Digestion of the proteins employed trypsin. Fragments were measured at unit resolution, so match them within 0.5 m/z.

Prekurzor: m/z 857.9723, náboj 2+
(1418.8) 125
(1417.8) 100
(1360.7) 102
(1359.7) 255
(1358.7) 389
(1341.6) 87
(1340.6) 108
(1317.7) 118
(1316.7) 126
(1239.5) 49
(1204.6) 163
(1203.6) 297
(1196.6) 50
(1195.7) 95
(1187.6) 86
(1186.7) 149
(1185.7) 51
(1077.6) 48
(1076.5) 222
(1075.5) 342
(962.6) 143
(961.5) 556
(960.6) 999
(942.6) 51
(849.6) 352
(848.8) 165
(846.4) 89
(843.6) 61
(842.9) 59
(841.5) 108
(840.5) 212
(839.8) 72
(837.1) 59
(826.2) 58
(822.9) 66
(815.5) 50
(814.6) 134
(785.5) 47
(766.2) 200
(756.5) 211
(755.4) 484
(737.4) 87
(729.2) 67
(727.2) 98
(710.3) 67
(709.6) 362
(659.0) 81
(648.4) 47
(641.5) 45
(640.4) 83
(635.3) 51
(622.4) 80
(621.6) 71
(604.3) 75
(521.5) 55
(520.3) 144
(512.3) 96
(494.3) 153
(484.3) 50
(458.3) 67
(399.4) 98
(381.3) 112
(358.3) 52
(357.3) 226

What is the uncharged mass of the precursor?
From (m/z − 1.00728) × 2 we get 1713.930 Da.

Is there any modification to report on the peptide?
No.

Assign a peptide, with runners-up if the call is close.
SPITLQDPNTKYPLK
Confidence in the match: firm

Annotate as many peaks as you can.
{"y3": 357.3, "y3 13C": 358.3, "b4-H2O": 381.3, "b4": 399.4, "a5": 484.3, "b5-H2O": 494.3, "b5": 512.3, "y4": 520.3, "y4 13C": 521.5, "b6-H2O": 622.4, "b6": 640.4, "b6 13C": 641.5, "y5": 648.4, "y11^2": 659.0, "y12^2": 709.6, "b7-H2O": 737.4, "b7": 755.4, "b7 13C": 756.5, "y13^2": 766.2, "y14^2": 814.6, "y7-NH3": 846.4, "precursor-H2O^2": 848.8, "y8-H2O": 942.6, "y8": 960.6, "y8 13C": 961.5, "y9": 1075.5, "y9 13C": 1076.5, "y10-H2O": 1185.7, "y10-NH3": 1186.7, "y10-NH3 13C": 1187.6, "b11": 1195.7, "b11 13C": 1196.6, "y10": 1203.6, "y10 13C": 1204.6, "y11": 1316.7, "y11 13C": 1317.7, "b12-H2O": 1340.6, "b12": 1358.7, "b12 13C": 1359.7, "y12": 1417.8}

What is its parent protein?
NADH-cytochrome b5 reductase (A0A8W8MU76), residues 38 to 52; it is shared, with other genes numbering 2.

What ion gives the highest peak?
m/z 960.6 is assigned as y8, that is, the last 8 residues (PNTKYPLK), charge 1+.

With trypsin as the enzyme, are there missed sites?
1, namely after K11.

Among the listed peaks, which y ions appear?
y3, y4, y5, y8, y9, y10, y11, y12, y13 and y14.